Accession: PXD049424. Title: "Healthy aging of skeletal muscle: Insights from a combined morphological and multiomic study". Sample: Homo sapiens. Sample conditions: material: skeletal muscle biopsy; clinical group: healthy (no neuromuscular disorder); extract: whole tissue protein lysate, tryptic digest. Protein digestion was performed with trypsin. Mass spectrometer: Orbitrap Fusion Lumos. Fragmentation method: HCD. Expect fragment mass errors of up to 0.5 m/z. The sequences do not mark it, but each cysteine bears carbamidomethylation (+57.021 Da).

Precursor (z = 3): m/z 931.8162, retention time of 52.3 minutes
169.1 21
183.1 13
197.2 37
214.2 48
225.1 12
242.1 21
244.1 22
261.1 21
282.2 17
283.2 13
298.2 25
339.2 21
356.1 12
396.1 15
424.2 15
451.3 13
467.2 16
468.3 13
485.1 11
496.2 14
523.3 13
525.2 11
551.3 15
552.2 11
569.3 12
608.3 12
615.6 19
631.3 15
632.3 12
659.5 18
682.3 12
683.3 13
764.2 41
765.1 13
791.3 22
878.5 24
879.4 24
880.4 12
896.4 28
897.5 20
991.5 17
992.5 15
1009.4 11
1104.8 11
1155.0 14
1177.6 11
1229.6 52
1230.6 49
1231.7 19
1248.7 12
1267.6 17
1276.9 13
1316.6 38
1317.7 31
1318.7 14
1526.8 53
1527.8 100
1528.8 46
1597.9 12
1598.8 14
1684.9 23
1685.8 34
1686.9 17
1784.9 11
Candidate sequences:
1. QLNETGGPVLVSAPISPEEQDKLENK via the M+1 peak, probability 40%
2. QLNETGGPVLVSAPISPEEQ[Deamidated]DKLENK, probability 40%
3. none of these, probability 20%
Explained peaks for the leading candidate:
169.1 21 ?
183.1 13 ?
197.2 37 ?
214.2 48 a2
225.1 12 b2-17
242.1 21 b2
244.1 22 y2-17
261.1 21 y2
282.2 17 ?
283.2 13 ?
298.2 25 ?
339.2 21 b3-17
356.1 12 b3
396.1 15 ?
424.2 15 ?
451.3 13 ?
467.2 16 b4-18
468.3 13 ?
485.1 11 b4
496.2 14 ?
523.3 13 ?
525.2 11 ?
551.3 15 ?
552.2 11 ?
569.3 12 b5-17
608.3 12 ?
615.6 19 ?
631.3 15 y5
632.3 12 ?
659.5 18 ?
682.3 12 b7-18 or b14^2
683.3 13 b7-17
764.2 41 y13^2
765.1 13 ?
791.3 22 ?
878.5 24 b9-18
879.4 24 ?
880.4 12 ?
896.4 28 b9
897.5 20 b9 isotope
991.5 17 b10-18
992.5 15 ?
1009.4 11 b10
1104.8 11 ?
1155.0 14 y22^2
1177.6 11 b12-18
1229.6 52 y10
1230.6 49 y10 isotope
1231.7 19 ?
1248.7 12 ?
1267.6 17 y24-17^2 or y24-18^2
1276.9 13 ?
1316.6 38 y11
1317.7 31 y11 isotope
1318.7 14 ?
1526.8 53 y13
1527.8 100 ?
1528.8 46 ?
1597.9 12 y14
1598.8 14 y14 isotope
1684.9 23 y15
1685.8 34 ?
1686.9 17 ?
1784.9 11 ?